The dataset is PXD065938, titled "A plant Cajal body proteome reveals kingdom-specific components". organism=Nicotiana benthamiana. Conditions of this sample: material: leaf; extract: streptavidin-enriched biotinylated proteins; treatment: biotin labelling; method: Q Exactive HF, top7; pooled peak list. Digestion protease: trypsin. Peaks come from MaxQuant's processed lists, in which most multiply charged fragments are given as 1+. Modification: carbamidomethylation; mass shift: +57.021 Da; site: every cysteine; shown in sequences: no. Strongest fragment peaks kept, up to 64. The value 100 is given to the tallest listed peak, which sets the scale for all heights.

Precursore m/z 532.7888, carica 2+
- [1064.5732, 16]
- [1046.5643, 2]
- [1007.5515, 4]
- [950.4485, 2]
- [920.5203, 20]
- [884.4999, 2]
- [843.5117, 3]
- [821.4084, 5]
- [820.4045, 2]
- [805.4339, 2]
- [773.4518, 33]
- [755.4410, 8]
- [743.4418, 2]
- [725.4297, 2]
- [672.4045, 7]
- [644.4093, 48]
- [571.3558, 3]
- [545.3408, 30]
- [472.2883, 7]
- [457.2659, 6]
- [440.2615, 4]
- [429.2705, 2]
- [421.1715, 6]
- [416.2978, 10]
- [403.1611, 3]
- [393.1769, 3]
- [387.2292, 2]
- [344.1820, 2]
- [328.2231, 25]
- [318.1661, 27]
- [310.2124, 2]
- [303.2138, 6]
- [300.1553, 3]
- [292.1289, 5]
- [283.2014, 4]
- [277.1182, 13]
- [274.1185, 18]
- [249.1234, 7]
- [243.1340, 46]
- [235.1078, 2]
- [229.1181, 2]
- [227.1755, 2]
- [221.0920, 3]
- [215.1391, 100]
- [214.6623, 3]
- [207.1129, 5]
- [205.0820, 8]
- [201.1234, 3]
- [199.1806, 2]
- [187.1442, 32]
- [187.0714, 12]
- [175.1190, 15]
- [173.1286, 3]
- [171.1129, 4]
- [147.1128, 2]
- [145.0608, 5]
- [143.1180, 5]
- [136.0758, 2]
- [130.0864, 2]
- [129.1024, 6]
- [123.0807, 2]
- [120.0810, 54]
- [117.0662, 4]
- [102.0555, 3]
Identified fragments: 175.1190 = y1; 303.2138 = y2; 416.2978 = y3; 545.3408 = y4; 644.4093 = y5; 773.4518 = y6; 387.2292 = y6++; 920.5203 = y7; 1007.5515 = y8; 145.0608 = b2; 292.1289 = b3; 421.1715 = b4; 755.4410 = y6-H2O; 274.1185 = b3-H2O; 403.1611 = b4-H2O; 117.0662 = a2; 393.1769 = a4; 1064.5732 = p; 201.1234 = internal EV-CO; 207.1129 = internal SF-CO; 215.1391 = internal EL-CO; 229.1181 = internal EV; 235.1078 = internal SF; 243.1340 = internal EL; 249.1234 = internal FE-CO; 277.1182 = internal FE; 102.0555 = E immonium; 120.0810 = F immonium
Call: GSFEVELKR (very high, 99%)
Modifications: none
Formula: C47H77N13O15
Mass error: -3.0 ppm
Termini: one end was not made by the enzyme
Order not fixed by the main ion series: none